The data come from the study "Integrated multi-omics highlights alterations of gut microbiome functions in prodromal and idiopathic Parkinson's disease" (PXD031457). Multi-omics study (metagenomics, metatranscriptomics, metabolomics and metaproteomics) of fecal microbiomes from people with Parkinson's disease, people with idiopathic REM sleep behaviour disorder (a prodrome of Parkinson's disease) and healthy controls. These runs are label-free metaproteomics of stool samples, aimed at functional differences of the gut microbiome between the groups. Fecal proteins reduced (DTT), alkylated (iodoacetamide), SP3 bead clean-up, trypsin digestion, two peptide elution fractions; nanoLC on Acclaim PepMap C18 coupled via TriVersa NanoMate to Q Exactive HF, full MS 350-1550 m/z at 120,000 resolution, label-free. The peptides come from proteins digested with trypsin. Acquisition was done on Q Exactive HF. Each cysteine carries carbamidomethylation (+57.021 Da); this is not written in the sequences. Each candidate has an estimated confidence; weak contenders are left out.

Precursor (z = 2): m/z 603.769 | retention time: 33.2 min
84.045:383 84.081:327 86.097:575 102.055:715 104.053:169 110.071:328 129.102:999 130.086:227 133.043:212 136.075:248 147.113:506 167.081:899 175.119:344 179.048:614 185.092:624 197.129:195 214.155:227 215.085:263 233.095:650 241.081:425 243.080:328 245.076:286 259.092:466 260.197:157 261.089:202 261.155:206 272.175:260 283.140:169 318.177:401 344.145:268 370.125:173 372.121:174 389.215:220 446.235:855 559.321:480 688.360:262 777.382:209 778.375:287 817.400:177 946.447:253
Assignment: EMEEELGAGNK
Reliability: almost certain
Not ruled out: none in contention
Mods: none
Calculated mass: 1205.5234 Da
Share of listed intensity explained: 61%
Backbone bonds with an ion: 9 of 10
Assignments: imm. E-H2O 84.045 | imm. K-NH3 84.081 | imm. L/I 86.097 | a1 102.055 | imm. M 104.053 | y1-H2O 129.102 | y1-NH3 130.086 | y1 147.113 | a2 233.095 | int(EE-H2O) 241.081 | b2-H2O 243.080 | int(EE) 259.092 | b2 261.089 | y2 261.155 | y3 318.177 | b3-H2O 372.121 | y4 389.215 | y5 446.235 | y6 559.321 | y7 688.360 | y8 817.400 | y9 946.447